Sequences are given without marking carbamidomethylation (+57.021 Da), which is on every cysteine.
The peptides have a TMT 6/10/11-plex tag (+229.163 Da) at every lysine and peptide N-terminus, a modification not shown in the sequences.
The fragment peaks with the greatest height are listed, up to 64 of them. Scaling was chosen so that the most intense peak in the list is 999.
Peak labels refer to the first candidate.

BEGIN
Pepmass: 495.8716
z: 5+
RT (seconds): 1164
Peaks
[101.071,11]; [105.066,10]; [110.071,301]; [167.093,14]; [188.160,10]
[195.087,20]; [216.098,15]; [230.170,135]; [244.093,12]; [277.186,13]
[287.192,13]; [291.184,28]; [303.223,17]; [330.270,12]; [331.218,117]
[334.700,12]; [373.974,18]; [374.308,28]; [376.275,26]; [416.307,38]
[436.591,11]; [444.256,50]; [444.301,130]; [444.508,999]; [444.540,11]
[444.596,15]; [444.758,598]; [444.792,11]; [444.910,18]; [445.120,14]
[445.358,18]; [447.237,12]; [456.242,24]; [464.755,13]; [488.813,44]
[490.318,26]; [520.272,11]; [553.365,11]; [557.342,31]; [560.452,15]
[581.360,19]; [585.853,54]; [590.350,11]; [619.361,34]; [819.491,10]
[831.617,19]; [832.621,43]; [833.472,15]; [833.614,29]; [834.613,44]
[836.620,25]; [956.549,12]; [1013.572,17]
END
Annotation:
- y1, 376.275
- y2, 490.318
- y3, 619.361
- y4++, 488.813
- y5++, 557.342
- y6++, 585.853
- y7+++, 436.591
- b1, 331.218
- b2, 444.301
- b3, 581.360
- b3++, 291.184
- b4++, 334.700
- b6++, 456.242
- b7++, 520.272
- b6-H2O++, 447.237
- a1, 303.223
- a2, 416.307
- a3, 553.365
- imm(Q), 101.071
- imm(H), 110.071
- whole tag, 230.170
Potential peptides:
  TIHSQDQEHGHKENK - firm
Calculated mass: 2474.3235 Da; Precursor mass error: -0.7 ppm; Cleavages seen: 13 of 14; Protein's organism: Homo sapiens; Neutral mass: 2474.322 Da; Cleavage: one end was not made by the enzyme; Order not shown by the fragments: Q5-D6

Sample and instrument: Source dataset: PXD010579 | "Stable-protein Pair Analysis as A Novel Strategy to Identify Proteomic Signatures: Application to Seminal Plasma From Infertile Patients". Species sampled: Homo sapiens. Experimental condition: material: seminal plasma. The digestion used trypsin. Instrument and fragmentation method: LTQ Orbitrap Velos, HCD.